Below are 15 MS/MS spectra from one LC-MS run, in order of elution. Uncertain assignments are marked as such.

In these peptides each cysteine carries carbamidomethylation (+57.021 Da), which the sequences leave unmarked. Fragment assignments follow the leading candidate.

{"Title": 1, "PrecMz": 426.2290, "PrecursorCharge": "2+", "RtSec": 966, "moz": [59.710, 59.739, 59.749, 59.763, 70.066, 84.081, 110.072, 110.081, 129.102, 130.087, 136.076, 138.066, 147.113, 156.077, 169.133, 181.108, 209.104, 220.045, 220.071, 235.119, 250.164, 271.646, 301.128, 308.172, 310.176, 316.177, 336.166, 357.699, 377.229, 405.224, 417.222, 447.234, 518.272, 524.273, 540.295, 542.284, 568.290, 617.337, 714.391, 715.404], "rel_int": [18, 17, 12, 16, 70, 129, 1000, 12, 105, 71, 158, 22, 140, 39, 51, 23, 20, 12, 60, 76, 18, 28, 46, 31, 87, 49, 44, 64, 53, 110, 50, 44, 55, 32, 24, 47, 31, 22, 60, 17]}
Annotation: imm(P) = 70.066; imm(K-NH3) = 84.081; imm(H) = 110.072; y1-H2O = 129.102; y1-NH3 = 130.087; imm(Y) = 136.076; y1 = 147.113; internal AH-CO = 181.108; internal AH = 209.104; b2 = 235.119; b5^2 = 271.646; internal HY = 301.128; internal VAH = 308.172; y2 = 310.176; b3-H2O = 316.177; y6^2 = 357.699; a4 = 377.229; b4 = 405.224; parent-H2O^2 = 417.222; y3 = 447.234; y4 = 518.272; b5-H2O = 524.273; b5 = 542.284; internal PVAHY = 568.290; y5 = 617.337; y6 = 714.391
Peptide call: HPVAHYK
Match confidence: 0.99
Chemical formula: C40H58N12O9
Calculated monoisotopic mass: 850.4450 Da

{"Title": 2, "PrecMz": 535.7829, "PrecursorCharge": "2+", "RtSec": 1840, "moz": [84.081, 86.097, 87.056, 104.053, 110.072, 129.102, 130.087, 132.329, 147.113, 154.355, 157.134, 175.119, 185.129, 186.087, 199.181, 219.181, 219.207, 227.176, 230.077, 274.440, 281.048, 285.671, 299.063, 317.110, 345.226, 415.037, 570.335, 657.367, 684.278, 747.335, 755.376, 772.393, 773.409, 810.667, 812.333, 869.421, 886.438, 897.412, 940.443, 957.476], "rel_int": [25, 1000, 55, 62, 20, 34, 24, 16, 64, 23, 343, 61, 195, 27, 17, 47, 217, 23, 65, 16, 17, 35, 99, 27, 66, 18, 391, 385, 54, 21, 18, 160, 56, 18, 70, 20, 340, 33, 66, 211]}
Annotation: imm(L/I) = 86.097; imm(N) = 87.056; a2 = 157.134; y1 = 175.119; b2 = 185.129; internal AN = 186.087; internal ND = 230.077; y5^2 = 285.671; internal NDS = 317.110; y3 = 345.226; y5 = 570.335; y6 = 657.367; y7-NH3 = 755.376; y7 = 772.393; y8 = 886.438; y9-NH3 = 940.443; y9 = 957.476
Peptide call: IANDSPQGIR
Match confidence: 0.99
Chemical formula: C44H75N15O16
Calculated monoisotopic mass: 1069.5516 Da

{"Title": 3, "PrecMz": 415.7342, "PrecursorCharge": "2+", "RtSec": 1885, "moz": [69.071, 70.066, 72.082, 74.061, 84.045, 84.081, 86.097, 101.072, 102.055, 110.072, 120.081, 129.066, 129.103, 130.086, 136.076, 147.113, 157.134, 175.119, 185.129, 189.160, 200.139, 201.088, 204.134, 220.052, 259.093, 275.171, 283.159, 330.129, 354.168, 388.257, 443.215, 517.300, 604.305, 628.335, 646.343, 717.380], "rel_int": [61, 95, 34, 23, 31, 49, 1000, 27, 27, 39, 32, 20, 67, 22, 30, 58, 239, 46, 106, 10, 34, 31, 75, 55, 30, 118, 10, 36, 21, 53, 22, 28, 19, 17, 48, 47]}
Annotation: imm(E-H2O) = 84.045; imm(K-NH3) = 84.081; imm(L/I) = 86.097; internal AG-CO = 101.072; imm(E) = 102.055; internal AG = 129.066; y1-H2O = 129.103; y1-NH3 = 130.086; y1 = 147.113; a2 = 157.134; b2 = 185.129; internal AE = 201.088; y2 = 204.134; internal EE = 259.093; y3 = 275.171; internal AEE = 330.129; y4 = 388.257; b4 = 443.215; y5 = 517.300; y6-H2O = 628.335; y6 = 646.343; y7 = 717.380
Peptide call: IAEELAGK
Match confidence: 0.99
Chemical formula: C36H63N9O13
Calculated monoisotopic mass: 829.4545 Da
From protein: Protein dj-1beta (dj-1beta, Q9VA37)

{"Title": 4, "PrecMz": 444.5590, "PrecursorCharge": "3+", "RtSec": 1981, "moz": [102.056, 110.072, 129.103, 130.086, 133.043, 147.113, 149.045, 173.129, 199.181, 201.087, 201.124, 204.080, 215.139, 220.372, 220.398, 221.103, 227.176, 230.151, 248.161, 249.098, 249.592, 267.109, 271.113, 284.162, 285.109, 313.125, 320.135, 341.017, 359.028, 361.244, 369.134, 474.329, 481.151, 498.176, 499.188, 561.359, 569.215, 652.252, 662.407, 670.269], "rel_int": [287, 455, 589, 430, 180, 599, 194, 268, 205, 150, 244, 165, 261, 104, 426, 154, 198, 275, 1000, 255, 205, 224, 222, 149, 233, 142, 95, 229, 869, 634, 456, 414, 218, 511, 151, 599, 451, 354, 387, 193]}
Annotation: imm(E) = 102.056; imm(H) = 110.072; y1-H2O = 129.103; y1-NH3 = 130.086; a1 = 133.043; y1 = 147.113; internal SL-CO = 173.129; internal LL-CO = 199.181; internal EA = 201.087; internal SL = 201.124; a2 = 204.080; internal LT = 215.139; internal LL = 227.176; y2-H2O = 230.151; y2 = 248.161; internal HE-H2O = 249.098; b4^2 = 249.592; internal HE = 267.109; b5^2 = 285.109; y3 = 361.244; b3 = 369.134; y4 = 474.329; b4 = 498.176; y5 = 561.359; b5 = 569.215; b6-H2O = 652.252; y6 = 662.407
Peptide call: CAHEATTSLLTK
Match confidence: 0.99
Chemical formula: C55H94N16O20S
Calculated monoisotopic mass: 1330.6551 Da
From protein: AFG3 like matrix AAA peptidase subunit 2, isoform A (Afg3l2, Q8T4G5)

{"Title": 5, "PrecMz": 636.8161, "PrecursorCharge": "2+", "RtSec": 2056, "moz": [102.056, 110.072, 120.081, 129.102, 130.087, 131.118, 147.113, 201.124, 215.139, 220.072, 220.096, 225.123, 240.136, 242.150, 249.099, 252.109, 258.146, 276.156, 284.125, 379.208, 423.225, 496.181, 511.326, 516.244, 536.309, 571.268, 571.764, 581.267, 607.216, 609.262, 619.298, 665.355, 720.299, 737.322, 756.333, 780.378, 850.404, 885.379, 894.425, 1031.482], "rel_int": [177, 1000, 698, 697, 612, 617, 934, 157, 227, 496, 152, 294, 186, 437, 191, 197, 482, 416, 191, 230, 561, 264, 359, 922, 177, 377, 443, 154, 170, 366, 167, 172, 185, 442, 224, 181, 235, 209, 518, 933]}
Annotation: imm(E) = 102.056; imm(H) = 110.072; imm(F) = 120.081; y1-H2O = 129.102; y1-NH3 = 130.087; y1 = 147.113; b2-NH3 = 225.123; b2 = 242.150; internal HN = 252.109; y2-H2O = 258.146; y2 = 276.156; b3 = 379.208; y3 = 423.225; internal HNDE = 496.181; y8^2 = 516.244; y4 = 536.309; y9-H2O^2 = 571.268; y9-NH3^2 = 571.764; y5 = 665.355; b6-NH3 = 720.299; b6 = 737.322; y6 = 780.378; b7 = 850.404; y7 = 894.425; y8 = 1031.482
Peptide call: IQHNDEIFEK
Match confidence: 0.99
Chemical formula: C56H85N15O19
Calculated monoisotopic mass: 1271.6146 Da
From protein: Limpet, isoform K (Lmpt, Q7KUQ6)

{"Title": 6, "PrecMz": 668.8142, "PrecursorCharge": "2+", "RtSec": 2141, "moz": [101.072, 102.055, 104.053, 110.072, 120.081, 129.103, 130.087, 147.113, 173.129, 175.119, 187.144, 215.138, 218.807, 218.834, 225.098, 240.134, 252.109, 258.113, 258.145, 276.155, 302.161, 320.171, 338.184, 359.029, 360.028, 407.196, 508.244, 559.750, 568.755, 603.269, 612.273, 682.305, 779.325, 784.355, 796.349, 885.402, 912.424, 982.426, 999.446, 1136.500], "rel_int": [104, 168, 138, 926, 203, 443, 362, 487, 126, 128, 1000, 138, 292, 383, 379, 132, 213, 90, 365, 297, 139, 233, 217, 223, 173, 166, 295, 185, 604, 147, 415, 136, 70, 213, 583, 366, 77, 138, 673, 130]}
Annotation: imm(E) = 102.055; imm(M) = 104.053; imm(H) = 110.072; imm(F) = 120.081; y1-H2O = 129.103; y1-NH3 = 130.087; y1 = 147.113; a2 = 173.129; internal SH = 225.098; internal HN = 252.109; y2-H2O = 258.145; y2 = 276.155; b3-H2O = 320.171; b3 = 338.184; y3 = 407.196; y4 = 508.244; y9-H2O^2 = 559.750; y9^2 = 568.755; y10-H2O^2 = 603.269; y10^2 = 612.273; y6 = 784.355; y7 = 885.402; b8-H2O = 912.424; y8-NH3 = 982.426; y8 = 999.446; y9 = 1136.500
Peptide call: ISHNTFETMEK
Match confidence: 0.99
Chemical formula: C57H89N15O20S
Calculated monoisotopic mass: 1335.6129 Da
From protein: Ryanodine receptor (RyR, Q24498)

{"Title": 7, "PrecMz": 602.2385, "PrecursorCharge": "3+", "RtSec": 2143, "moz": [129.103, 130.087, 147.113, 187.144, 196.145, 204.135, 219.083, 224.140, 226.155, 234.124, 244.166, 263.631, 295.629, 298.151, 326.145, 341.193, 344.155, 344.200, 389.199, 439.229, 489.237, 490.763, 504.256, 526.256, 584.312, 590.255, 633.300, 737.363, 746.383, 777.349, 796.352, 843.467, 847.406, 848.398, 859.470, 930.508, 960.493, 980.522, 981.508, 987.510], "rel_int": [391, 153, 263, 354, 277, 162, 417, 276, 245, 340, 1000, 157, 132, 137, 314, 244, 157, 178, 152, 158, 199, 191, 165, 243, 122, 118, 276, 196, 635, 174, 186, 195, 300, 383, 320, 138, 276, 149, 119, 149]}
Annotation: a2 = 234.124; y4-CH4SO^2 = 263.631; y4^2 = 295.629; y3-CH4SO = 389.199; y4-CH4SO = 526.256; y4 = 590.255
Peptide call: NFDEHADAEADHM[Oxidation]MR
Match confidence: 0.35
Also possible: NFDEHADAEADHMM[Oxidation]R (0.25)
Likely interfering peptide: GGTGAIIEYHGK [z=2] - y1 = 147.113; y2 = 204.135; y3 = 341.193; b5 = 344.155; y4 = 504.256; y5 = 633.300; y6 = 746.383; y7 = 859.470; y8 = 930.508

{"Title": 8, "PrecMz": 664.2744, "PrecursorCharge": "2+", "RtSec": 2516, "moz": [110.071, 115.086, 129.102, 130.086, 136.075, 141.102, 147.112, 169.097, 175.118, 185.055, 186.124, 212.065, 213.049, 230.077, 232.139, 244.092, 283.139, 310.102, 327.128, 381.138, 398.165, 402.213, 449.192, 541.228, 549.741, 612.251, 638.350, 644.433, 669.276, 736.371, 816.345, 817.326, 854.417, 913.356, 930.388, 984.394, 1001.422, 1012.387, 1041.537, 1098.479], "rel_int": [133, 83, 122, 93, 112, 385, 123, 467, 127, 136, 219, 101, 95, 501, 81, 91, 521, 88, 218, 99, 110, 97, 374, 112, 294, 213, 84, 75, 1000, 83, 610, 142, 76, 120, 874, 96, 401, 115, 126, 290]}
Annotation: imm(Y) = 136.075; internal PA-CO = 141.102; internal PA = 169.097; y1 = 175.118; b2-H2O = 212.065; b2-NH3 = 213.049; b2 = 230.077; y2 = 232.139; internal NPA = 283.139; b3-NH3 = 310.102; b3 = 327.128; b4-NH3 = 381.138; b4 = 398.165; y4 = 449.192; y10-NH3^2 = 541.228; y10^2 = 549.741; y5 = 612.251; y6 = 669.276; y7 = 816.345; y8-NH3 = 913.356; y8 = 930.388; y9-NH3 = 984.394; y9 = 1001.422; y10 = 1098.479
Peptide call: DNPANFGYGCGR
Match confidence: 0.90
Chemical formula: C55H78N18O19S
Calculated monoisotopic mass: 1326.5411 Da
From protein: Small ribosomal subunit protein mS25 (mRpS25, Q9VY28)

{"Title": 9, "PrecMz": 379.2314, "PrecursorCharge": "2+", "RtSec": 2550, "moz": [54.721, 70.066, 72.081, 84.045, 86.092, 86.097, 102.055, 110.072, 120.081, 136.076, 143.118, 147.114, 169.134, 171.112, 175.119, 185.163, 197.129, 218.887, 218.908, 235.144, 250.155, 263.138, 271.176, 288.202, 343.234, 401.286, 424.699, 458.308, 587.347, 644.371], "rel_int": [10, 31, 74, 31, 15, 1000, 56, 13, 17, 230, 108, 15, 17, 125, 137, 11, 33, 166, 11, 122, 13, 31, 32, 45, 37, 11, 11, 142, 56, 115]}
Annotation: imm(E-H2O) = 84.045; imm(L/I) = 86.097; imm(E) = 102.055; a2 = 143.118; b2 = 171.112; y1 = 175.119; y2-NH3 = 271.176; y2 = 288.202; y3 = 401.286; y4 = 458.308; y5 = 587.347; y6 = 644.371
Peptide call: LGEGILR
Match confidence: 0.99
Chemical formula: C33H60N10O10
Calculated monoisotopic mass: 756.4494 Da
From protein: Terribly reduced optic lobes, isoform BD (trol, A0ACD4DAU3)

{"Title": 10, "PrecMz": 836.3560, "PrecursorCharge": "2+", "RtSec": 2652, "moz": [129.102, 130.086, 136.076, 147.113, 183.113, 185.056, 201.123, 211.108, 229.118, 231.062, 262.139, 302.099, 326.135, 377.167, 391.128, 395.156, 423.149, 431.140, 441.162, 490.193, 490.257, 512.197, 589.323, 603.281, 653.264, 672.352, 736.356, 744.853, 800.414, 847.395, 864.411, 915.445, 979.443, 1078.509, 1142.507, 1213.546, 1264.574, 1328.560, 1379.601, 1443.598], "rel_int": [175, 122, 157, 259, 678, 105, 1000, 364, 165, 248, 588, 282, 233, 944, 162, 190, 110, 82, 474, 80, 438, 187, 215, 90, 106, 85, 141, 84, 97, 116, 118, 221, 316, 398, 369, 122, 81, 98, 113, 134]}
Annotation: y1-H2O = 129.102; y1-NH3 = 130.086; imm(Y) = 136.076; y1 = 147.113; a2 = 201.123; b2-H2O = 211.108; b2 = 229.118; internal DD = 231.062; y2 = 262.139; internal DDA = 302.099; b3-H2O = 326.135; y3 = 377.167; internal DQM[Oxidation] = 391.128; b4-H2O = 441.162; y4 = 490.257; b5-H2O = 512.197; y5 = 589.323; y6 = 736.356; y7-CH4SO = 800.414; y7-NH3 = 847.395; y7 = 864.411; y8-CH4SO = 915.445; y8 = 979.443; y9-CH4SO = 1078.509; y9 = 1142.507; y10 = 1213.546; y11-CH4SO = 1264.574; y11 = 1328.560; y12-CH4SO = 1379.601; y12 = 1443.598
Peptide call: EVDDAYDQM[Oxidation]VIDDK
Match confidence: 0.99
Chemical formula: C69H106N16O30S
Calculated monoisotopic mass: 1670.6981 Da

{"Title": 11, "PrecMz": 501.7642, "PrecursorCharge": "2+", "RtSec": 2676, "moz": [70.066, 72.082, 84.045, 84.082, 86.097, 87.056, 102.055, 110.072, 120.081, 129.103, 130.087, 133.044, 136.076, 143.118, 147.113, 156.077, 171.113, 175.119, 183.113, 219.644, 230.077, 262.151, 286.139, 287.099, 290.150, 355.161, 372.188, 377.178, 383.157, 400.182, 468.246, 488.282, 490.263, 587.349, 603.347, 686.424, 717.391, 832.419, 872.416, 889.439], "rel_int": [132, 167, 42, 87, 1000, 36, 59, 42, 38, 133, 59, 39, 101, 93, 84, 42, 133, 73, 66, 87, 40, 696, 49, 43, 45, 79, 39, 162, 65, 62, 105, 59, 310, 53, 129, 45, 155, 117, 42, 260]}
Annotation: imm(L/I) = 86.097; imm(N) = 87.056; a2 = 143.118; b2 = 171.113; y1 = 175.119; internal DN = 230.077; y2 = 262.151; b3 = 286.139; internal GDN = 287.099; a4 = 372.188; y3 = 377.178; b4-NH3 = 383.157; b4 = 400.182; y4 = 490.263; y5 = 603.347; y6 = 717.391; y7 = 832.419; y8-NH3 = 872.416; y8 = 889.439
Peptide call: LGDNLLDSR
Match confidence: 0.99
Chemical formula: C41H71N13O16
Calculated monoisotopic mass: 1001.5142 Da
From protein: Laminin subunit beta-1 (LanB1, P11046)

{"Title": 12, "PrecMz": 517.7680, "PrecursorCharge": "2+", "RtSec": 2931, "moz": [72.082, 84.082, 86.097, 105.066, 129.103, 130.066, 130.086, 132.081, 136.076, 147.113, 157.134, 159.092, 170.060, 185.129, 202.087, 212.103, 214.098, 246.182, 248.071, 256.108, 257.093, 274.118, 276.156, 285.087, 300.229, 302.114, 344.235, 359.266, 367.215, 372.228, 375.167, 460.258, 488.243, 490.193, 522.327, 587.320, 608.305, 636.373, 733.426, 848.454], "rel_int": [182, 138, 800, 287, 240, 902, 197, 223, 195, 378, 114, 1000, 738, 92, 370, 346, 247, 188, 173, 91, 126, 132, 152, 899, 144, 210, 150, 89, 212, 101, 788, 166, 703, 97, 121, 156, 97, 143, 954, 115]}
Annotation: imm(V) = 72.082; imm(K-NH3) = 84.082; imm(L/I) = 86.097; y1-H2O = 129.103; y1-NH3 = 130.086; imm(Y) = 136.076; y1 = 147.113; imm(W) = 159.092; y2 = 246.182; a2 = 274.118; b2 = 302.114; y3 = 359.266; y6^2 = 367.215; internal PNY = 375.167; internal DPNY = 490.193; y4 = 522.327; internal PNYIV = 587.320; y5 = 636.373; y6 = 733.426; y7 = 848.454
Peptide call: WDPNYIVK
Match confidence: 0.99
Chemical formula: C50H71N11O13
Calculated monoisotopic mass: 1033.5233 Da
From protein: 26-29kD-proteinase (CtsK1, Q9V3U6)

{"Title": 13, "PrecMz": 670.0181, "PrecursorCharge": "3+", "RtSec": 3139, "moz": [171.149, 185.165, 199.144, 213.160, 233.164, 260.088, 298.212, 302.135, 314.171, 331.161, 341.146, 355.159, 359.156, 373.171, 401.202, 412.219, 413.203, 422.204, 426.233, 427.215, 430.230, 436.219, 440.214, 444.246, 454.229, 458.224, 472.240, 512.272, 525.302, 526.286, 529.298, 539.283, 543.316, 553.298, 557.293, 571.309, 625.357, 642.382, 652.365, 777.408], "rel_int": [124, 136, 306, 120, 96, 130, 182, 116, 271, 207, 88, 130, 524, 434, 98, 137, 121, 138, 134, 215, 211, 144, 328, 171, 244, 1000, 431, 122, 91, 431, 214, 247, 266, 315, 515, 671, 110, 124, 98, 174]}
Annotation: a2 = 233.164; y8 = 777.408
Peptide call: IFAQNVAGLSTESSASQAVK
Match confidence: 0.60

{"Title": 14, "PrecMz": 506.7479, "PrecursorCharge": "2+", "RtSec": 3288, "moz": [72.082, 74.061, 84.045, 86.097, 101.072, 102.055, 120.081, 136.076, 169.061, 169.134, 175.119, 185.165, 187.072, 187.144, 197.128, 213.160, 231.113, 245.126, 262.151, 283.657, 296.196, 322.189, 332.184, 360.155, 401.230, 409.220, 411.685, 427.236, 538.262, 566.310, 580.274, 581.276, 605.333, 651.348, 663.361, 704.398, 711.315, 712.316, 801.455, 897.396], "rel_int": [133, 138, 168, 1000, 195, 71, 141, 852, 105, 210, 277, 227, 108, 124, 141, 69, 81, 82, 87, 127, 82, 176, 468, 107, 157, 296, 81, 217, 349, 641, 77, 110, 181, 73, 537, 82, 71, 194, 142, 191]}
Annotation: imm(E-H2O) = 84.045; a1 = 102.055; imm(F) = 120.081; imm(Y) = 136.076; b2-H2O = 169.061; y1 = 175.119; b2 = 187.072; y4^2 = 283.657; y2 = 322.189; y5^2 = 332.184; y4 = 566.310; y5 = 663.361
Peptide call: EGYPPFFR
Match confidence: 0.99
Chemical formula: C50H65N11O12
Calculated monoisotopic mass: 1011.4814 Da
From protein: Protein Obscurin (Obsc, A8DYP0)

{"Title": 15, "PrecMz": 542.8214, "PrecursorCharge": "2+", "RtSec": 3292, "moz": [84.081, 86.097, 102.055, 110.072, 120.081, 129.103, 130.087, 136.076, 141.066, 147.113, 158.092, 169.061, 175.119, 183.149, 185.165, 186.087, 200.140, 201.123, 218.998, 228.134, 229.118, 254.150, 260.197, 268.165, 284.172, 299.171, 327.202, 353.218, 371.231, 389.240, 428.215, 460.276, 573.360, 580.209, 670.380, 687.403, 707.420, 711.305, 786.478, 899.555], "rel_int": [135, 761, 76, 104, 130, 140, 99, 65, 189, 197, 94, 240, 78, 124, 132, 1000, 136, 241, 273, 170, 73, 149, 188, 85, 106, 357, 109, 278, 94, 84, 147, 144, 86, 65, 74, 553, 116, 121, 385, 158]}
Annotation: imm(K-NH3) = 84.081; imm(L/I) = 86.097; imm(E) = 102.055; y1-H2O = 129.103; y1-NH3 = 130.087; y1 = 147.113; a2 = 158.092; b2-NH3 = 169.061; b2 = 186.087; internal NL-CO = 200.140; internal NL = 228.134; y2 = 260.197; b3 = 299.171; internal NLV = 327.202; y3-H2O = 371.231; y3 = 389.240; internal NLAE = 428.215; y4 = 460.276; y5 = 573.360; y6-NH3 = 670.380; y6 = 687.403; y7 = 786.478; y8 = 899.555
Peptide call: ANLVNLAELK
Match confidence: 0.99
Chemical formula: C48H85N13O15
Calculated monoisotopic mass: 1083.6288 Da
From protein: Muscle-specific protein 300 kDa (Msp300, M9MRD1)

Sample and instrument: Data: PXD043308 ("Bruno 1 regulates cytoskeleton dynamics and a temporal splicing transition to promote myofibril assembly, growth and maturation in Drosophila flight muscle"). Organism of origin: Drosophila melanogaster. Sample details: material: flight muscle. The protease used was trypsin. MS2 spectra: HCD, acquired on Q Exactive HF.